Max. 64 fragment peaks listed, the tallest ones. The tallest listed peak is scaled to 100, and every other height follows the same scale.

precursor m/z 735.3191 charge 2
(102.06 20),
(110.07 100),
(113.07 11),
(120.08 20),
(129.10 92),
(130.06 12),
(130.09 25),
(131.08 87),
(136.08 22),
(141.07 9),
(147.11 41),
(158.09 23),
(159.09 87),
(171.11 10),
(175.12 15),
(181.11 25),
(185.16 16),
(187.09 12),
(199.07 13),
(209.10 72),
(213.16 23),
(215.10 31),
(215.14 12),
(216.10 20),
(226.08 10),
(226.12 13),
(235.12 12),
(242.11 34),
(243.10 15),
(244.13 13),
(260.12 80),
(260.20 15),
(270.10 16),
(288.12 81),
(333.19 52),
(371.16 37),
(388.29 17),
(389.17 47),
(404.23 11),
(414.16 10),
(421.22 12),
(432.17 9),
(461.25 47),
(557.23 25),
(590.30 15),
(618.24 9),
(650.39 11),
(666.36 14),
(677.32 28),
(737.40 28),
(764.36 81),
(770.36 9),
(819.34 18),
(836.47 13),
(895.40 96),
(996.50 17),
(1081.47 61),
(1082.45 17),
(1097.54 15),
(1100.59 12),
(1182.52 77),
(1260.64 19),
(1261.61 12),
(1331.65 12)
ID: [Carbamidomethyl]-TETWMSSEGAWK (more likely than not, 65%) or TE[Carbamidomethyl]TWMSSEGAWK (less likely, 10%) or something else (less likely, 25%)
Observed mass: 1468.624 Da
Marked peaks under the best match: 895.40 (y8), 129.10 (y1-H2O), 131.08 (a1), 159.09 (imm W), 288.12 (b2), 764.36 (y7), 260.12 (a2), 1182.52 (y10), 1081.47 (y9), 333.19 (y2), 389.17 (b3), 461.25 (y4), 147.11 (y1), 371.16 (b3-H2O), 677.32 (y6), 130.09 (y1-NH3), 557.23 (b4-H2O), 102.06 (imm E), 270.10 (b2-H2O), 590.30 (y5), 404.23 (y3)

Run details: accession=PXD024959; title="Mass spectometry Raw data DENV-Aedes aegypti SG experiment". Species in the dataset: Aedes aegypti and Dengue virus. Cleaved with trypsin.